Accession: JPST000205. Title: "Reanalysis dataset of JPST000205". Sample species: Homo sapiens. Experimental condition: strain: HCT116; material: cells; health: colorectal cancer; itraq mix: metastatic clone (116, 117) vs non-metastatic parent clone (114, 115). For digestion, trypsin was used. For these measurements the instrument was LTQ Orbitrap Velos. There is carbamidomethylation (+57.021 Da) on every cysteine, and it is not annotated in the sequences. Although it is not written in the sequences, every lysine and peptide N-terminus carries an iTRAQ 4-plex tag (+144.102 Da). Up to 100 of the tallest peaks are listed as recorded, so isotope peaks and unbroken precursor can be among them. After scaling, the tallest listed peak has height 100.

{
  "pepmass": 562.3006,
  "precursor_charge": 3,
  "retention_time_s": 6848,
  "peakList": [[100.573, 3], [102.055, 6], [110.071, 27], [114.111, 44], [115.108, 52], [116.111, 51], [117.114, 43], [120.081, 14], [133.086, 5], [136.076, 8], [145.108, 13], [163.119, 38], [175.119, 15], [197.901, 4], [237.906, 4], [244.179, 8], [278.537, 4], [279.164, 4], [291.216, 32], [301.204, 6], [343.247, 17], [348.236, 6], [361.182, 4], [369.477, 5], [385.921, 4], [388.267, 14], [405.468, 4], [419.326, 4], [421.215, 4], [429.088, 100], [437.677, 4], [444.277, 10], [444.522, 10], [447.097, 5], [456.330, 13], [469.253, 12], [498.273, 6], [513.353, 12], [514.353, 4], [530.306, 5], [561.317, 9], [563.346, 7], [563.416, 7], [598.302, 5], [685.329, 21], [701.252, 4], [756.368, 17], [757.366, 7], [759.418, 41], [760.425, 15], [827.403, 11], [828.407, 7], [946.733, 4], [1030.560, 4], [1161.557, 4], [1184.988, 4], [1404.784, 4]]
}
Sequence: VVIGMDVAASEFFR (secure, 99%)
Formula: C74[13C]3H121N18[15N]O21S
Bonds covered: 11 of 13
Source protein: Alpha-enolase (ENO1, P06733)
Residues: 240-253
Taxon: Homo sapiens
Observed mass: 1683.880 Da
Residues the ladder does not order: M5-D6
Assignments: 102.055 immonium E, 114.111 reporter ion, 115.108 reporter ion, 116.111 reporter ion, 117.114 reporter ion, 120.081 immonium F, 145.108 cleaved tag, 175.119 y1, 244.179 b1, 343.247 b2, 456.330 b3, 469.253 y3, 513.353 b4, 514.353 b4 iso1, 598.302 y4, 685.329 y5, 756.368 y6, 757.366 y6 iso1, 759.418 b6, 760.425 b6 iso1, 827.403 y7, 828.407 y7 iso1